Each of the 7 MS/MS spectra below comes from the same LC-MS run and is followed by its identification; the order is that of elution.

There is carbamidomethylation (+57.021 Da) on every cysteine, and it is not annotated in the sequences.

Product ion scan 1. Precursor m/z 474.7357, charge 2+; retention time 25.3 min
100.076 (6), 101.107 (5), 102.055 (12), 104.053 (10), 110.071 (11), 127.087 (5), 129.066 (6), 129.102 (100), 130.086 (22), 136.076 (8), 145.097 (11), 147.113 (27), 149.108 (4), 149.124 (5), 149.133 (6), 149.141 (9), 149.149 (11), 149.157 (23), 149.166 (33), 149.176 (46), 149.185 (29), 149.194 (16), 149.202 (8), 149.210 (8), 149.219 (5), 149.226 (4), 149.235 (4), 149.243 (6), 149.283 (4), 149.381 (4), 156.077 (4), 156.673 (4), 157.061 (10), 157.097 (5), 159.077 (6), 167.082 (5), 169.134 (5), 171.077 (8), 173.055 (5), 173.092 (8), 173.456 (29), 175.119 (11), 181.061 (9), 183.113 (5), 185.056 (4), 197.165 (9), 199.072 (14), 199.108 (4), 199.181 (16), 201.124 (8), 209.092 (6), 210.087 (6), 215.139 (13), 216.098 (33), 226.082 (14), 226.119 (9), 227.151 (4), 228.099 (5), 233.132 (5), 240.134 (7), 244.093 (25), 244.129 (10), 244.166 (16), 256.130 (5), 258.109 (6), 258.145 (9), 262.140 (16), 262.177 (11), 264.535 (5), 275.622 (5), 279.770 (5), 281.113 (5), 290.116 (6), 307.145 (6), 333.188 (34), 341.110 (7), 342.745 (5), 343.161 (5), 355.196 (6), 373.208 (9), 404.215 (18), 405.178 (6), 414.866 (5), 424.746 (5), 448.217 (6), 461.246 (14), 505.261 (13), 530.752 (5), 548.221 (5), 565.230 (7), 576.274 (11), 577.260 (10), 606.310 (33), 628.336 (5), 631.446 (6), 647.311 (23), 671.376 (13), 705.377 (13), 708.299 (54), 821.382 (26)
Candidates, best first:
1. NEVTTAADK (99%)
Annotation: 101.107 imm(K), 102.055 imm(E), 129.102 y1-H2O, 130.086 y1-NH3, 147.113 y1, 216.098 a2, 226.082 b2-H2O, 244.093 b2, 244.129 y2-H2O, 262.140 y2, 343.161 b3, 404.215 y4, 505.261 y5, 606.310 y6, 705.377 y7

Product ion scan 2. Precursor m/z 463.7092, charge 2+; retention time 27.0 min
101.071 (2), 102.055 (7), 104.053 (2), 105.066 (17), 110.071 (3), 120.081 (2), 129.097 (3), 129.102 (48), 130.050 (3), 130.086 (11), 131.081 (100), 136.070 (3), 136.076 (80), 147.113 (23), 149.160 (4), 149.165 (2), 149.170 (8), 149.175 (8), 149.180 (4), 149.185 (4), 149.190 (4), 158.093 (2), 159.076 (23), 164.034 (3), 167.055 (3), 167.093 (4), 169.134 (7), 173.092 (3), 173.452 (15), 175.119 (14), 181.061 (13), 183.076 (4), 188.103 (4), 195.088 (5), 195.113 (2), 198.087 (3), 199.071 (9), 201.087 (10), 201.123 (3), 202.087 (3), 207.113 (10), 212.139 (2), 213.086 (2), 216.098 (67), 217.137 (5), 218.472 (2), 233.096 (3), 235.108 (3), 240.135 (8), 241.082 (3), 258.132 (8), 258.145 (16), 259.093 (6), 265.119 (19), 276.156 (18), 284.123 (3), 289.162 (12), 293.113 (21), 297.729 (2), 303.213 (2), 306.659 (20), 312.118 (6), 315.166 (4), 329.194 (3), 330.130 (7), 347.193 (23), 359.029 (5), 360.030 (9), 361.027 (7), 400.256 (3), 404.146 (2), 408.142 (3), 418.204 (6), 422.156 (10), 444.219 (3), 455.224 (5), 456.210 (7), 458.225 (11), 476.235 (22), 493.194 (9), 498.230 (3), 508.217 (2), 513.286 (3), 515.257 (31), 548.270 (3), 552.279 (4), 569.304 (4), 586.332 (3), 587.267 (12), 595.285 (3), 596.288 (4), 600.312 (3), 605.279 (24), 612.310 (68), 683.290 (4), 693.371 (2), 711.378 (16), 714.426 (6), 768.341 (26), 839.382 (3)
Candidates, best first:
1. SAYEEAEK (99%)
Annotation: 102.055 imm(E), 129.102 y1-H2O, 130.086 y1-NH3, 131.081 a2, 136.076 imm(Y), 147.113 y1, 159.076 b2, 258.145 y2-H2O, 276.156 y2, 312.118 EEA-H2O internal, 330.130 EEA internal, 347.193 y3, 404.146 YEE-H2O internal, 422.156 YEE internal, 458.225 y4-H2O, 476.235 y4, 493.194 AYEE internal, 587.267 y5-H2O, 605.279 y5, 768.341 y6, 839.382 y7
Likely also present: SQVPPEGGR/2 at m/z 463.74, with 175.119 y1, 216.098 b2, 289.162 y3, 315.166 b3, 418.204 y4, 515.257 y5, 612.310 y6, 711.378 y7

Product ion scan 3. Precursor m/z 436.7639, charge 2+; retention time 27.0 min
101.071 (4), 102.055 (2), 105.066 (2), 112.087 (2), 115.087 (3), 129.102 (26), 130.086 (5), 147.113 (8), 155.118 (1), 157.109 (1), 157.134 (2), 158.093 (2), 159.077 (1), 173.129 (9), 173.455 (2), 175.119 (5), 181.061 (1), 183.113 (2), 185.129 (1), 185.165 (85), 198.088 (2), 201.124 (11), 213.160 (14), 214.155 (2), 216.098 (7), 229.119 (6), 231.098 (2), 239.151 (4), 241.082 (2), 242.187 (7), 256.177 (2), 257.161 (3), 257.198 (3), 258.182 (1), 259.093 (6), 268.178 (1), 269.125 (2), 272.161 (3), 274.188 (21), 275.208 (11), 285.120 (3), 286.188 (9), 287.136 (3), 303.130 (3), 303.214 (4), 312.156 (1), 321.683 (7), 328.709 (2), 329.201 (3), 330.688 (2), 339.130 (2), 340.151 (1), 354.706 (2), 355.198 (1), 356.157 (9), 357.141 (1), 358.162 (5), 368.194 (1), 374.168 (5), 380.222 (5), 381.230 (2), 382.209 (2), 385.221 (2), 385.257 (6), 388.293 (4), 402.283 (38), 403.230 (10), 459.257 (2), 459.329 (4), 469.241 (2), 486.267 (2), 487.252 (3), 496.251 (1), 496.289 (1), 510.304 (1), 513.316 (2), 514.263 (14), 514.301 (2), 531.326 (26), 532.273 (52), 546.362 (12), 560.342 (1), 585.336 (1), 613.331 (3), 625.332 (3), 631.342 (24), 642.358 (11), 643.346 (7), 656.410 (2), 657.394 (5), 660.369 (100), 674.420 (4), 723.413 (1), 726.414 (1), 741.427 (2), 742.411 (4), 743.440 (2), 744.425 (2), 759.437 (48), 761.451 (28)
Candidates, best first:
1. IVEEVRK (99%)
Annotation: 102.055 imm(E), 112.087 imm(R-NH3), 129.102 y1-H2O, 130.086 y1-NH3, 147.113 y1, 185.165 a2, 201.124 VE-CO internal, 213.160 b2, 229.119 VE internal, 231.098 EE-CO internal, 241.082 EE-H2O internal, 256.177 VR internal, 257.161 y4-H2O++, 259.093 EE internal, 286.188 y2-NH3, 303.214 y2, 321.683 y5-H2O++, 330.688 y5++, 340.151 VEE-H2O internal, 354.706 b6-H2O++, 355.198 b6-NH3++, 358.162 VEE internal, 380.222 y6++, 385.221 EVR internal, 385.257 y3-NH3, 402.283 y3, 513.316 y4-H2O, 514.263 EEVR internal, 514.301 y4-NH3, 531.326 y4, 642.358 y5-H2O, 643.346 y5-NH3, 660.369 y5, 726.414 b6, 741.427 y6-H2O, 742.411 y6-NH3, 759.437 y6

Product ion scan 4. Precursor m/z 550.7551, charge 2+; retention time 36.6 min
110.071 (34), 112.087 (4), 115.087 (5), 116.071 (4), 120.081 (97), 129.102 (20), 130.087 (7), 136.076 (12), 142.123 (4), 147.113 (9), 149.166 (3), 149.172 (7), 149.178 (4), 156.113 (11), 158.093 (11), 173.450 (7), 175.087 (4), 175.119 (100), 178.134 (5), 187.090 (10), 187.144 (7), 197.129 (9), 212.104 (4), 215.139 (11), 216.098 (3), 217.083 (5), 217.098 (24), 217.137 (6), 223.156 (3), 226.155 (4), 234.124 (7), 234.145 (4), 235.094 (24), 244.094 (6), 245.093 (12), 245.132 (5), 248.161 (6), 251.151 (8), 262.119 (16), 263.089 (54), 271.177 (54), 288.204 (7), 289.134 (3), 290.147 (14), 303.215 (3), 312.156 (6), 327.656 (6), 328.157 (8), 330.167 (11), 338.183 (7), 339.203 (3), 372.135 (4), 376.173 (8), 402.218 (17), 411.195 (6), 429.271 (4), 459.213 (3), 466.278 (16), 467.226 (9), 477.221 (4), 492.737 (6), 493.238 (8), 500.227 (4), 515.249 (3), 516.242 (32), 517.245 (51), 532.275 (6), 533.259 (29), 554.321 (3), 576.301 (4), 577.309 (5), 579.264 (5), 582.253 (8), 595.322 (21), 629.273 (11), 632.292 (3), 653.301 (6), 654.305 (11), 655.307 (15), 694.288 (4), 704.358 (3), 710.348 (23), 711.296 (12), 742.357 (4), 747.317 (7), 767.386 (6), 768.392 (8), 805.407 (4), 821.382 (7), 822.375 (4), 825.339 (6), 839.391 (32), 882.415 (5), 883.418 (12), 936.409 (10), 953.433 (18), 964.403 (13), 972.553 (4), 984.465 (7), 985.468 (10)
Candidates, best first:
1. FNEDEYRK (99%)
Annotation: 112.087 imm(R-NH3), 120.081 imm(F), 129.102 y1-H2O, 130.087 y1-NH3, 136.076 imm(Y), 147.113 y1, 234.124 a2, 245.093 b2-NH3, 262.119 b2, 303.215 y2, 411.195 y6-H2O++, 466.278 y3, 477.221 y7++, 577.309 y4-H2O, 595.322 y4, 710.348 y5, 821.382 y6-H2O, 839.391 y6, 936.409 y7-NH3, 953.433 y7

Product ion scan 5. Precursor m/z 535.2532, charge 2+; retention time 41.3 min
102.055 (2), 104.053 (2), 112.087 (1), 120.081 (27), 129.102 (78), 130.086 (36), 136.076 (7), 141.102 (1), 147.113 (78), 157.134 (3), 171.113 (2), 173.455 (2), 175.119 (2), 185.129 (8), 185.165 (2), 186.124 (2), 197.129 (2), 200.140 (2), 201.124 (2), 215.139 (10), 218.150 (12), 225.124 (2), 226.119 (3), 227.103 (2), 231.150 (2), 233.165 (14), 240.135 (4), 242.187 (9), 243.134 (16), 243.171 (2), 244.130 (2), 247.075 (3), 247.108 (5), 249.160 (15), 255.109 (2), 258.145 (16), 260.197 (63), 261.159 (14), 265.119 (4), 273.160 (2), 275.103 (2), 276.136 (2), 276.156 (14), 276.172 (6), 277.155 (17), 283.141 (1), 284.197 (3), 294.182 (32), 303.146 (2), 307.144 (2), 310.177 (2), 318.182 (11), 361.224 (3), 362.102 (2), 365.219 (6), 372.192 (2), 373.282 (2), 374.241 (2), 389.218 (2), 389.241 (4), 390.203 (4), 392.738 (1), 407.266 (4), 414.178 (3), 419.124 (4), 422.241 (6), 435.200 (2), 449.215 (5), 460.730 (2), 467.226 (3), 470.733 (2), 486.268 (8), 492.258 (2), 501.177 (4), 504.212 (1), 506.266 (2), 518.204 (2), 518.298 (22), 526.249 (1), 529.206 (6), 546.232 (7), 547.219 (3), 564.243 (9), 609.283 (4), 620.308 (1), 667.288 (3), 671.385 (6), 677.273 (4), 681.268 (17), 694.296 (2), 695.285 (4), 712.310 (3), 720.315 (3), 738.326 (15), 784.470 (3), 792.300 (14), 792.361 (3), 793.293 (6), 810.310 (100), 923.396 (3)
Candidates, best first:
1. EYRDMDIK (99%)
Annotation: 102.055 a1, 104.053 imm(M), 112.087 imm(R-NH3), 129.102 y1-H2O, 130.086 y1-NH3, 136.076 imm(Y), 147.113 y1, 242.187 y2-H2O, 243.171 y2-NH3, 247.075 DM internal, 260.197 y2, 265.119 a2, 275.103 b2-H2O, 362.102 DMD internal, 435.200 YRD internal, 449.215 b3, 470.733 y7++, 506.266 y4, 518.204 RDMD internal, 526.249 precursor-H2O++, 546.232 b4-H2O, 547.219 b4-NH3, 564.243 b4, 667.288 a5, 677.273 b5-H2O, 695.285 b5, 792.300 b6-H2O, 810.310 b6, 923.396 b7

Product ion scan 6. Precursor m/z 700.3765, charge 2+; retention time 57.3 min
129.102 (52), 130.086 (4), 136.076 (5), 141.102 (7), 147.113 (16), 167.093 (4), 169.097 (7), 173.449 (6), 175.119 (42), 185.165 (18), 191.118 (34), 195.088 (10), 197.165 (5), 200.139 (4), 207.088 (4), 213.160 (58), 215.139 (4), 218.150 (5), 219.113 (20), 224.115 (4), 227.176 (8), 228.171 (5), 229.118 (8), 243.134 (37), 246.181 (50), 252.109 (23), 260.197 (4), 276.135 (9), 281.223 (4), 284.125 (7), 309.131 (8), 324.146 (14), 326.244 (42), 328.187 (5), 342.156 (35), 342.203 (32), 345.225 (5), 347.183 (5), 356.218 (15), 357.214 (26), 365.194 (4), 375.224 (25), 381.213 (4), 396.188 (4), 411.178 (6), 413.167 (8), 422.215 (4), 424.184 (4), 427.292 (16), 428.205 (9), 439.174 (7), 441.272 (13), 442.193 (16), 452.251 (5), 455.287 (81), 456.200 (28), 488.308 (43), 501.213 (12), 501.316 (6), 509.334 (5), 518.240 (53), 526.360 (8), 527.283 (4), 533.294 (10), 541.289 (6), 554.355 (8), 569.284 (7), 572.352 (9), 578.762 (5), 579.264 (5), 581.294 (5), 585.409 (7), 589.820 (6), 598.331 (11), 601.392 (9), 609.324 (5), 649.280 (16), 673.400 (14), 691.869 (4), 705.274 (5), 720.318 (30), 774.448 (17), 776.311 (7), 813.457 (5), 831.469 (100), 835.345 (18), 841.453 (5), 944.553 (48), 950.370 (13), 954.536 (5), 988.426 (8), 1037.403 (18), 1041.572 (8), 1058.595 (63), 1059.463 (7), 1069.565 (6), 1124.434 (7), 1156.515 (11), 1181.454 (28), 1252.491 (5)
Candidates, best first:
1. FGHNIGTTAGVGIR (99%)
Annotation: 175.119 y1, 309.131 GHN internal, 324.146 b3-H2O, 342.156 b3, 345.225 y3, 365.194 HNI internal, 422.215 GHNI internal, 428.205 a4, 439.174 b4-NH3, 456.200 b4, 501.316 y5, 541.289 a5, 569.284 b5, 572.352 y6, 589.820 y12-NH3++, 598.331 y12++, 673.400 y7, 691.869 precursor-NH3++, 774.448 y8, 813.457 y9-H2O, 831.469 y9, 944.553 y10, 1041.572 y11-NH3, 1058.595 y11
Likely also present: FAGSSDDAMPMDR/2 at m/z 700.29, with 219.113 b2, 276.135 b3, 518.240 y4, 649.280 y5, 720.318 y6, 835.345 y7, 950.370 y8, 1037.403 y9, 1124.434 y10, 1181.454 y11, 1252.491 y12

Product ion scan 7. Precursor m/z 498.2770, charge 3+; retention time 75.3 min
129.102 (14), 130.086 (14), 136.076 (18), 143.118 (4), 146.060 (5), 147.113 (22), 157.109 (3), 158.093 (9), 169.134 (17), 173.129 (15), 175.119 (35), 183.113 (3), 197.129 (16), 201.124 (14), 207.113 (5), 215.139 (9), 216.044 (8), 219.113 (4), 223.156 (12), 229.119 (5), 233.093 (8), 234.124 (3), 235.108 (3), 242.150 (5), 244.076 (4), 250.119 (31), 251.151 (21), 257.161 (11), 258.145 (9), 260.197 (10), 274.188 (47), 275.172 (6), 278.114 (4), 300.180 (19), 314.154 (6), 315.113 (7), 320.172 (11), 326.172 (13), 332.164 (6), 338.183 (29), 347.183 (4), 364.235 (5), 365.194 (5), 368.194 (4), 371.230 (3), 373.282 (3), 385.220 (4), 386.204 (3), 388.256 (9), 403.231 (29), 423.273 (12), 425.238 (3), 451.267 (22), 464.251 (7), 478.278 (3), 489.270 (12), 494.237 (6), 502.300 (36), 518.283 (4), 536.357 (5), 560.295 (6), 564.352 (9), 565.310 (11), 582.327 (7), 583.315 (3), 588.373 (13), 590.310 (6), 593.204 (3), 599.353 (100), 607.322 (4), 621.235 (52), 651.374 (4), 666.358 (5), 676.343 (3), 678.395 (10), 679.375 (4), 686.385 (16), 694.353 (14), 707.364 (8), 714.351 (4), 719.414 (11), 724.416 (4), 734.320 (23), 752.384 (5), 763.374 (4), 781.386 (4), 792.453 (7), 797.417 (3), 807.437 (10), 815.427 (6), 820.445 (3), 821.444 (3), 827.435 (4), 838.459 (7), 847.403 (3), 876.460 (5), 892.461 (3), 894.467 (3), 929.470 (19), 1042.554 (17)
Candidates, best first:
1. ISLHLNESPVEVR (99%)
Annotation: 157.109 y1-H2O, 158.093 y1-NH3, 169.134 PV-CO internal, 173.129 a2, 175.119 y1, 183.113 b2-H2O, 197.129 PV internal, 201.124 b2, 223.156 LH-CO internal, 229.119 VE internal, 251.151 LH internal, 257.161 y2-NH3, 274.188 y2, 300.180 y5++, 320.172 SLH-H2O internal, 326.172 PVE internal, 338.183 SLH internal, 364.235 LHL internal, 365.194 HLN internal, 385.220 y3-H2O, 386.204 y3-NH3, 403.231 y3, 423.273 a4, 425.238 PVEV internal, 451.267 b4, 478.278 LHLN internal, 494.237 HLNE internal, 502.300 y4, 536.357 a5, 564.352 b5, 582.327 y5-NH3, 590.310 y10++, 599.353 y5, 678.395 b6, 686.385 y6, 797.417 y7-H2O, 807.437 b7, 815.427 y7, 876.460 b8-H2O, 894.467 b8, 929.470 y8, 1042.554 y9

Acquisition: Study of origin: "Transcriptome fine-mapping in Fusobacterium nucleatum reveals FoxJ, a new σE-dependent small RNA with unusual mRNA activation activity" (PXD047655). The sample analysed here came from Fusobacterium nucleatum subsp. nucleatum ATCC 23726. Experimental condition: strain: ATCC 23726; material: cells; genome: NZ_CP028109.1. Proteolysis: trypsin. The mass spectrometer used was Orbitrap Fusion, with HCD as the fragmentation method.